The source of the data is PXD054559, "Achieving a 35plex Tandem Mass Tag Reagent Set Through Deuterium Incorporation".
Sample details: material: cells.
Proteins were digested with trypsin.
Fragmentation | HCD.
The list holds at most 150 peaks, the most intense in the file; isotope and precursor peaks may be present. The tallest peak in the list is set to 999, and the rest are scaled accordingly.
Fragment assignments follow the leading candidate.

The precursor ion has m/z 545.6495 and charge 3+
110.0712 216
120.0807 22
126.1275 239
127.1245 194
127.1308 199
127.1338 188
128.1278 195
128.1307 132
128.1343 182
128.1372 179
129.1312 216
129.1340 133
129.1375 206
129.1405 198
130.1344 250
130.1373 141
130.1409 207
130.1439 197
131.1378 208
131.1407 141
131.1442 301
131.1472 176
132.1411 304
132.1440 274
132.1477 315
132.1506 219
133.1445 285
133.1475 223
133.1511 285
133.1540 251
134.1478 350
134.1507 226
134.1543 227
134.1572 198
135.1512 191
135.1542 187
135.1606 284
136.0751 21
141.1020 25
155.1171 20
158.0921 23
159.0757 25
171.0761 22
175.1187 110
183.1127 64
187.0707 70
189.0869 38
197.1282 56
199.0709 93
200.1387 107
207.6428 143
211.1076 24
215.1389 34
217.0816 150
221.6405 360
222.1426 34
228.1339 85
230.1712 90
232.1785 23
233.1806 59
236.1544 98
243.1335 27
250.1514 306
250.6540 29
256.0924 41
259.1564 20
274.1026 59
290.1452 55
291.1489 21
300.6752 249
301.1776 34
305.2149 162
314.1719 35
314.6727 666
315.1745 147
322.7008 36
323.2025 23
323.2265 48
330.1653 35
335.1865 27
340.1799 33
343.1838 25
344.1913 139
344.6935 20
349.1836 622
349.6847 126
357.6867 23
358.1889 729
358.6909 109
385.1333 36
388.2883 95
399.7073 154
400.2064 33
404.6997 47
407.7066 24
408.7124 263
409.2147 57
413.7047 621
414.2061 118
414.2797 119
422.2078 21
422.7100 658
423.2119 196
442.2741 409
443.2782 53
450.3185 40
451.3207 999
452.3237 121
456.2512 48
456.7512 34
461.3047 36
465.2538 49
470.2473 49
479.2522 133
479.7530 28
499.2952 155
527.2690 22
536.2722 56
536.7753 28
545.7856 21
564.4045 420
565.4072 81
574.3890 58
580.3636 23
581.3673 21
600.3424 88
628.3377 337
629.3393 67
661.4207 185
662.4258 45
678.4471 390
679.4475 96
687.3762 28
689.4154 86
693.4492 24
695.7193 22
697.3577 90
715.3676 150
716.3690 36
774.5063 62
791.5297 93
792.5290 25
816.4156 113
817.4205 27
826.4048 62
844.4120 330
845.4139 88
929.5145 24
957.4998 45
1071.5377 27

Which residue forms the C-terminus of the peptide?
That is lysine (K).

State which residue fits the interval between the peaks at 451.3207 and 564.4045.
The gap is 113.0838, which matches leucine or isoleucine (L/I), residue mass 113.0841.

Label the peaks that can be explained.
110.0712: imm(H)
126.1275: reporter
127.1245: reporter
127.1308: reporter
127.1338: reporter
128.1278: reporter
128.1307: reporter
128.1343: reporter
128.1372: reporter
129.1312: reporter
129.1340: reporter
129.1375: reporter
129.1405: reporter
130.1344: reporter
130.1373: reporter
130.1409: reporter
130.1439: reporter
131.1378: reporter
131.1407: reporter
131.1442: reporter
131.1472: reporter
132.1411: reporter
132.1440: reporter
132.1477: reporter
132.1506: reporter
133.1445: reporter
133.1475: reporter
133.1511: reporter
133.1540: reporter
134.1478: reporter
134.1507: reporter
134.1543: reporter
134.1572: reporter
135.1512: reporter
135.1542: reporter
135.1606: reporter
159.0757: internal GE-CO
187.0707: internal GE
189.0869: internal ES-CO
199.0709: internal ES-H2O
200.1387: internal LN-CO
215.1389: internal EL-CO
217.0816: internal ES
221.6405: b_1++
222.1426: b_1++ isotope
228.1339: internal LN
243.1335: internal EL
250.1514: b_2++
250.6540: b_2++ isotope
256.0924: internal GES-H2O
274.1026: internal GES
305.2149: whole tag
314.6727: b_3++
315.1745: b_3++ isotope
330.1653: internal SEL
349.1836: b_4-H2O++
349.6847: b_4-H2O++ isotope
358.1889: b_4++
358.6909: b_4++ isotope
413.7047: b_5-H2O++
414.2061: b_5-H2O++ isotope
414.2797: a_1
422.7100: b_5++
423.2119: b_5++ isotope
442.2741: b_1
443.2782: b_1 isotope
451.3207: y_1
452.3237: y_1 isotope
470.2473: b_6-H2O++
479.2522: b_6++
479.7530: b_6++ isotope
499.2952: b_2
527.2690: b_7-H2O++
536.2722: b_7++
536.7753: b_7++ isotope
564.4045: y_2
565.4072: y_2 isotope
600.3424: a_3
628.3377: b_3
629.3393: b_3 isotope
661.4207: y_3-NH3
662.4258: y_3-NH3 isotope
678.4471: y_3
679.4475: y_3 isotope
687.3762: a_4
697.3577: b_4-H2O
715.3676: b_4
716.3690: b_4 isotope
774.5063: y_4-NH3
791.5297: y_4
792.5290: y_4 isotope
816.4156: a_5
817.4205: a_5 isotope
826.4048: b_5-H2O
844.4120: b_5
845.4139: b_5 isotope
957.4998: b_6
1071.5377: b_7

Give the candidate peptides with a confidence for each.
* (+304.21)-HGESELNLK(+304.21)	confident

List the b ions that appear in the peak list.
b1, b2, b3, b4, b5, b6 and b7.